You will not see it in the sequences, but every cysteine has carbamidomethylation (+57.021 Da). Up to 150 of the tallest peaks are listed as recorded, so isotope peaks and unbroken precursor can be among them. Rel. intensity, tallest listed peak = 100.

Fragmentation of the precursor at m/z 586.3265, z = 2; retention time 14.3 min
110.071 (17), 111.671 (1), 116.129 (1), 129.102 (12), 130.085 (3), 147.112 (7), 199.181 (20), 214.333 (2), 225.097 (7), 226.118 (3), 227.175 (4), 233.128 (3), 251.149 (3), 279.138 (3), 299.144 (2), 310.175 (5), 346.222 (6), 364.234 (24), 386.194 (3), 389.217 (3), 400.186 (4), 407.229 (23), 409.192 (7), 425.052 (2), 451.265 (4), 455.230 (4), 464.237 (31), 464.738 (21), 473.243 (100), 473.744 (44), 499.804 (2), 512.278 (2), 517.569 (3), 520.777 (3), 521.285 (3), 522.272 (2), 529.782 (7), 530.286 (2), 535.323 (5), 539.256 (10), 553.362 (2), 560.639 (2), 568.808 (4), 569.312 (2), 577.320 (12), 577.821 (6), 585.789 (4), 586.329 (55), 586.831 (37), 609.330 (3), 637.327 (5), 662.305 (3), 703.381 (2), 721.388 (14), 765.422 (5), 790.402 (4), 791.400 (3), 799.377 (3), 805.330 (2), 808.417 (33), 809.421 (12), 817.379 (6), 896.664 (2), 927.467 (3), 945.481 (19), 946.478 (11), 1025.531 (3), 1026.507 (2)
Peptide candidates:
1. LIHSGEKPYK [99%]
Molecular formula: C54H86N14O15 | Calculated monoisotopic mass: 1170.6397 Da | Mass error: -1.1 ppm | Matched intensity: 86% | Backbone bonds with an ion: 8 of 9 | Precursor neutral mass: 1170.638 Da | Order not shown by the fragments: G5-E6
Ion assignments: y8++ 473.243, p++ 586.329, y8++ iso1 473.744, p++ iso1 586.831, y7 808.417, y8-H2O++ 464.237, b3 364.234, y3 407.229, y8-H2O++ iso1 464.738, a2 199.181, y8 945.481, immonium H 110.071, y6 721.388, y1-H2O 129.102, y7 iso1 809.421, p-H2O++ 577.320, y8 iso1 946.478, y1 147.112, y9++ 529.782, HS internal 225.097, p-H2O++ iso1 577.821, b3-H2O 346.222, b6 637.327, y2 310.175, b7 765.422, y4 535.323, b2 227.175, y7-H2O 790.402, b4 451.265, y1-NH3 130.085, y7-H2O iso1 791.400, y9-H2O++ 520.777, y8-H2O 927.467, IH internal 251.149, y3-H2O 389.217, b9 1025.531, a6 609.330, y9++ iso1 530.286, y6-H2O 703.381

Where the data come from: Recorded for this sample: run type: standard. Frag. method: HCD. Material: synthetic peptides.